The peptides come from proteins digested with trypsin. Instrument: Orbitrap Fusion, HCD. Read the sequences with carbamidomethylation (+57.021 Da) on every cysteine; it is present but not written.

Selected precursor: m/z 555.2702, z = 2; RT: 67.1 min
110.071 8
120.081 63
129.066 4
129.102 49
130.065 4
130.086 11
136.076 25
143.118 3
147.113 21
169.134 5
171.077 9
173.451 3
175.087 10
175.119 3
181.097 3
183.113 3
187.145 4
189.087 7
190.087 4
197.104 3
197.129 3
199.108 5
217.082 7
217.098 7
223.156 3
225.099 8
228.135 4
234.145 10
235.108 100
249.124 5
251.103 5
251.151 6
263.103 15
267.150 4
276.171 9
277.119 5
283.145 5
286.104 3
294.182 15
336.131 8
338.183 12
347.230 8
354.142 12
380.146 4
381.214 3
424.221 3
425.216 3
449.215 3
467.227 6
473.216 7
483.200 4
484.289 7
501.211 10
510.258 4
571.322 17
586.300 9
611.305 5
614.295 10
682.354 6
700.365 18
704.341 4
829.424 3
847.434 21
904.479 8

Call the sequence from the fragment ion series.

Precursor m/z 555.2702 at 2+ works out to 1108.526 Da neutral mass.

y-ion series, C-terminus onward, starting at 19.018 (water plus a proton):
y1 147.113: +128.095 = K
y2 234.145: +87.032 = S
y3 347.230: +113.085 = L/I
y4 484.289: +137.059 = H
y5 571.322: +87.033 = S
y6 700.365: +129.043 = E
y7 847.434: +147.069 = F
Spacing between the final y ion and MH+: 262.10 = a gap that fits D + F, or M + M (order open)

These singly charged ions give only part of the sequence: (262.10 Da)FESHLSK. Leu and Ile weigh the same, so both are written L.

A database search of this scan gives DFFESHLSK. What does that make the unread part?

The gap of 262.10 is DF, calculated 262.095.
Peptide mass: 1108.519 Da (calculated).

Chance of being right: 90%
What each peak is:
110.071 Imm-H
120.081 Imm-F
129.102 y1-H2O
130.086 y1-NH3
147.113 y1
189.087 internal-ES-CO
197.104 internal-SH-CO
217.082 internal-ES
223.156 internal-HL-CO
225.099 internal-SH
234.145 y2
235.108 a2
249.124 internal-FE-CO
251.151 internal-HL
263.103 b2
277.119 internal-FE
336.131 internal-ESH-H2O
338.183 internal-SHL
347.230 y3
354.142 internal-ESH
424.221 y7 2+
425.216 internal-SHLS
467.227 internal-ESHL
484.289 y4
501.211 internal-FESH
571.322 y5
682.354 y6-H2O
700.365 y6
829.424 y7-H2O
847.434 y7